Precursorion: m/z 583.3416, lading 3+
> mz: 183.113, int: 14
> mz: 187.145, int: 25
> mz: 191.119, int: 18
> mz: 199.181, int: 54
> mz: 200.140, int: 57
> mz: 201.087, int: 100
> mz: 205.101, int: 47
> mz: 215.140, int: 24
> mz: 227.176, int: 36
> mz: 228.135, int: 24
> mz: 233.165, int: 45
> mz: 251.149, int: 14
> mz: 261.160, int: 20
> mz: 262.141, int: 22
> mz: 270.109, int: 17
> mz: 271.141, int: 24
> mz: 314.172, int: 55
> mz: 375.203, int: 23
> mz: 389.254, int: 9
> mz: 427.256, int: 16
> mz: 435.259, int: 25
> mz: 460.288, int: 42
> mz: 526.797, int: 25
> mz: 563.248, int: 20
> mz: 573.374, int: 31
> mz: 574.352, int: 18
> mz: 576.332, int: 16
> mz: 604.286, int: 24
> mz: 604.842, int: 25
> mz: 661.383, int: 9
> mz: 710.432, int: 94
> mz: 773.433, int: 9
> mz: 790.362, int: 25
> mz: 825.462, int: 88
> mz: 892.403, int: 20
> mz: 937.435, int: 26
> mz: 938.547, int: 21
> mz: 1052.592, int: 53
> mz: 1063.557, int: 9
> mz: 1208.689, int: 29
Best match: AELLLGVNIDHIATLR
Certainty: confident, 99%
Competing matches: none
PTMs: none
Formula: C78H134N22O23
Calculated monoisotopic mass: 1746.9992 Da
Precursor mass error: +2.1 ppm
Share of listed intensity explained: 70%
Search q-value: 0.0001
Precursor neutral mass: 1747.003 Da
Ions assigned:
| m/z | ion |
|---|---|
| 201.09 | b2 |
| 710.43 | y6 |
| 825.46 | y7 |
| 200.14 | internal NI-CO |
| 314.17 | b3 |
| 199.18 | internal LL-CO |
| 1052.59 | y9 |
| 460.29 | y4 |
| 227.18 | internal LL |
| 573.37 | y5 |
| 1208.69 | y11 |
| 187.15 | internal TL-CO |
| 604.84 | y11++ |
| 526.80 | y9++ |
| 228.14 | internal NI |
| 271.14 | internal GVN |
| 215.14 | internal TL |
| 938.55 | y8 |
| 576.33 | y10++ |
| 427.26 | b4 |
| 251.15 | internal HI |
| 661.38 | y12++ |
| 389.25 | y3 |

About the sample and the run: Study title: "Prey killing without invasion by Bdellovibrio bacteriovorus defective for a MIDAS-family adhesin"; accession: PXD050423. The sample: organism: Escherichia coli prey with Bdellovibrio bacteriovorus predator; strain: B. bacteriovorus HD100 Δbd0875 on E. coli S17-1; material: empty bdelloplasts enriched by Percoll gradient; genotype: predator deletion of bd0875 (MIDAS adhesin). Proteins were cut into peptides with trypsin. Instrument: Q Exactive, HCD.